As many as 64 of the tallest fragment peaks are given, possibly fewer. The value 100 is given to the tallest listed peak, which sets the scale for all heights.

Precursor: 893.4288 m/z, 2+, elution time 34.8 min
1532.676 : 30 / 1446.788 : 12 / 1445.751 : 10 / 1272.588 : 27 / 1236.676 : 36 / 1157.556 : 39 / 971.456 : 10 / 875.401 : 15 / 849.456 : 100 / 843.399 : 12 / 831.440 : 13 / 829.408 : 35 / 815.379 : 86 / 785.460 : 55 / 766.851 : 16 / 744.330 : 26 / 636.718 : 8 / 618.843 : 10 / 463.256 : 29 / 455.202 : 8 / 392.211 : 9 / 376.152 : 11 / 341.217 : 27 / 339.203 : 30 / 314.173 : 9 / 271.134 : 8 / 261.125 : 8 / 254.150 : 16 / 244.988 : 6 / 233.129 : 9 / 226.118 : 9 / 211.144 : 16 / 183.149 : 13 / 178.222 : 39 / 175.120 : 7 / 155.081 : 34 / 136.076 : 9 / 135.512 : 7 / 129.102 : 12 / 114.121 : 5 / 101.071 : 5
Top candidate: GVPPYDSVQVYGYEGR, highly likely, 90%
Error: +3.4 ppm
Explained intensity: 35%
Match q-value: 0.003
Residues whose order the peaks leave open: G1-P3, P4-Y5, S7-V8, Y11-G15
Peaks accounted for: imm. Q at 101.071, a(2) at 129.102, imm. Y at 136.076, y(1) at 175.120, b(3) at 254.150, int(PYD) at 376.152, y(6) at 744.330, y(13)(2+) at 766.851, b(8) at 815.379, y(7) at 843.399, y(8) at 971.456, y(10) at 1157.556, y(11) at 1272.588, y(13) at 1532.676

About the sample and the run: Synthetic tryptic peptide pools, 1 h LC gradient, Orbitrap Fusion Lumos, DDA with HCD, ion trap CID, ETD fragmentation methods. The sample: run type: standard; material: synthetic tryptic peptide pool. The peptide ions were fragmented by HCD. The sample consists of synthetic peptides.